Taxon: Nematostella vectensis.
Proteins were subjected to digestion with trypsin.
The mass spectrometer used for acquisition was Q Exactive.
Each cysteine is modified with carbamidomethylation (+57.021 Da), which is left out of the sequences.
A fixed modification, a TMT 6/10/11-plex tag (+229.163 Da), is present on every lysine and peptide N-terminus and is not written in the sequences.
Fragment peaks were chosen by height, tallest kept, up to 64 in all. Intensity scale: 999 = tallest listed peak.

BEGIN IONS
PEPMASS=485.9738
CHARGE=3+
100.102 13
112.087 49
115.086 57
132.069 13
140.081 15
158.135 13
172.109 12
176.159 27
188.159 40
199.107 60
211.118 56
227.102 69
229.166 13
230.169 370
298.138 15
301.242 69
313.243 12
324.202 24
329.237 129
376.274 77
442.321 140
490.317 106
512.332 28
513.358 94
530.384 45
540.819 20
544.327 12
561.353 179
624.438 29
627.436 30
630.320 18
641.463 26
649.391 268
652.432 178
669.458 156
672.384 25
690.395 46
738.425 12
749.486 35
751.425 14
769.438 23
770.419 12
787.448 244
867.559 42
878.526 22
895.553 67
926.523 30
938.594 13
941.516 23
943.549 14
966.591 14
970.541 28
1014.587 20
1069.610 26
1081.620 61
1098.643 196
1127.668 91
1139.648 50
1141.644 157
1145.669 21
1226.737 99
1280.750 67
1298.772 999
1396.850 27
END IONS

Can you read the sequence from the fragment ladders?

For the precursor at m/z 485.9738 in charge state 3+, the neutral mass is 1454.900 Da.

y series, C-terminal end first, starting from the mass of water plus a proton (19.018):
y1 376.274: +357.256 = K(+229.16)
y2 490.317: +114.043 = N
y3 561.353: +71.036 = A
y4 690.395: +129.042 = E
y5 787.448: +97.053 = P
y6 943.549: +156.101 = R
y7 1014.587: +71.038 = A
y8 1127.668: +113.081 = L/I
MH+ minus the last y ion: 328.24 = V with the terminal +229.16

b ions in order from the N-terminus, measured from a proton (1.007):
b1 329.237: +328.230 = V with the terminal +229.16
b2 442.321: +113.084 = L/I
b3 513.358: +71.037 = A
b4 669.458: +156.100 = R
b6 895.553: +226.095 = possibly E + P (order not shown)
b7 966.591: +71.038 = A
Step from the last b ion to MH+ less water: 471.31 = possibly K(+229.16) + N (order not shown)

The spectrum matches VLARPEANK, whose calculated mass is 1454.897 Da. The ladders do not distinguish L from I.

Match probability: 0.99
Labelled peaks: [(112.087, "imm. R-17"), (230.169, "cleaved tag"), (298.138, "internal PEA"), (301.242, "a1"), (329.237, "b1"), (376.274, "y1"), (442.321, "b2"), (490.317, "y2"), (513.358, "b3"), (540.819, "b8(2+)"), (544.327, "y3-17"), (561.353, "y3"), (641.463, "a4"), (652.432, "b4-17"), (669.458, "b4"), (672.384, "y4-18"), (690.395, "y4"), (749.486, "b5-17"), (769.438, "y5-18"), (770.419, "y5-17"), (787.448, "y5"), (867.559, "a6"), (878.526, "b6-17"), (895.553, "b6"), (926.523, "y6-17"), (938.594, "a7"), (943.549, "y6"), (966.591, "b7"), (1014.587, "y7"), (1127.668, "y8")]